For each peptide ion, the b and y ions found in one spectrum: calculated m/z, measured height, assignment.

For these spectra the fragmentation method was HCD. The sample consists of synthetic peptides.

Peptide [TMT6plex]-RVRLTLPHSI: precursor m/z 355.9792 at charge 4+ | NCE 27
> [110.07, 310] <immonium H>
> [132.10, 120] <y1>
> [214.49, 10] <b3^3>
> [219.13, 250] <y2>
> [285.86, 50] <b5^3>
> [321.22, 20] <b3^2>
> [323.56, 220] <b6^3>
> [355.91, 1000] <b7^3>
> [401.59, 290] <b8^3>
> [428.29, 60] <b5^2>
> [430.60, 290] <b9^3>
> [453.25, 30] <y4>
> [484.83, 800] <b6^2>
> [485.34, 330] <b2>
> [533.36, 250] <b7^2>
> [601.89, 20] <b8^2>

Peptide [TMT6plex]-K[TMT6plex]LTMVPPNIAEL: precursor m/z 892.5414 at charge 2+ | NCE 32
> [261.14, 10] <y2>
> [332.18, 20] <y3>
> [564.86, 180] <b6^2>
> [587.43, 70] <b1>
> [613.39, 10] <b7^2>
> [670.41, 640] <b8^2>
> [700.51, 60] <b2>
> [726.95, 350] <b9^2>
> [753.41, 670] <y7>
> [762.47, 210] <b10^2>
> [801.56, 80] <b3>
> [826.99, 130] <b11^2>
> [932.60, 390] <b4>
> [1031.67, 1000] <b5>
> [1128.72, 10] <b6>
> [1339.82, 30] <b8>

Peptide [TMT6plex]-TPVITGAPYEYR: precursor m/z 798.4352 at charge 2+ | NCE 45
> [175.12, 780] <y1>
> [331.22, 830] <b1>
> [338.18, 1000] <y2>
> [428.27, 30] <b2>
> [467.22, 60] <y3>
> [527.34, 450] <b3>
> [630.29, 30] <y4>
> [640.42, 150] <b4>
> [727.34, 210] <y5>
> [741.47, 60] <b5>
> [798.38, 30] <y6>
> [798.49, 170] <b6>
> [855.40, 130] <y7>
> [869.53, 110] <b7>
> [956.45, 150] <y8>
> [1069.53, 70] <y9>
> [1168.60, 30] <y10>
> [1265.65, 130] <y11>